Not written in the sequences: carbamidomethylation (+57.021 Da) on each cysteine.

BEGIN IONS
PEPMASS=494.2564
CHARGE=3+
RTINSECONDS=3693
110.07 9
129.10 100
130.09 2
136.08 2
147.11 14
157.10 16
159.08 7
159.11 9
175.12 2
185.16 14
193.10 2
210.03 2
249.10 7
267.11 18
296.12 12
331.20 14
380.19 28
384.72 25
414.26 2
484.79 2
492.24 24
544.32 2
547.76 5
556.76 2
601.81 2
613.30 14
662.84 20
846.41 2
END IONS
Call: GVVLEHQVQCPSK (prob. 99%)
PTMs: only the fixed ones
Elemental formula: C63H105N19O20S
Mass error: -2.0 ppm
Intensity explained: 77%
Protein: Glycosyl transferase, group 2 family protein (PP_1793, Q88LY3)
Location: 649-661
Stretches of unproven order: G1-V2, Q7-C10, P11-S12
Fragment assignments: 147.11 y1, 331.20 y3, 846.41 y7, 492.24 y8(2+), 556.76 y9(2+), 613.30 y10(2+), 662.84 y11(2+), 157.10 b2, 130.09 y1-NH3, 547.76 y9-H2O(2+), 129.10 a2, 249.10 internal EH-H2O, 267.11 internal EH, 380.19 internal LEH, 110.07 Imm-H

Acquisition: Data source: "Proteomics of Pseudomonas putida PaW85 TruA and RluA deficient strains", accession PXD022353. The material is from Pseudomonas putida KT2440. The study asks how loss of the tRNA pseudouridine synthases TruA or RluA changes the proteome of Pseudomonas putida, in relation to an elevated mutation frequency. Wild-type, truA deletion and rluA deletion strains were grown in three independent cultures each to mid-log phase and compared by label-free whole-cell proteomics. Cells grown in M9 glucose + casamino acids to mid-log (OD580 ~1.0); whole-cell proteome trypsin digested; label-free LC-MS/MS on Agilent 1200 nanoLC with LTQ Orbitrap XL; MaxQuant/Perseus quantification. Sample conditions: strain: PaW85 (KT2440 isogenic); material: whole cells; genotype: truA deletion; medium: M9 glucose + casamino acids; time: mid-log phase. Digestion protease: trypsin. Which instrument? LTQ Orbitrap XL.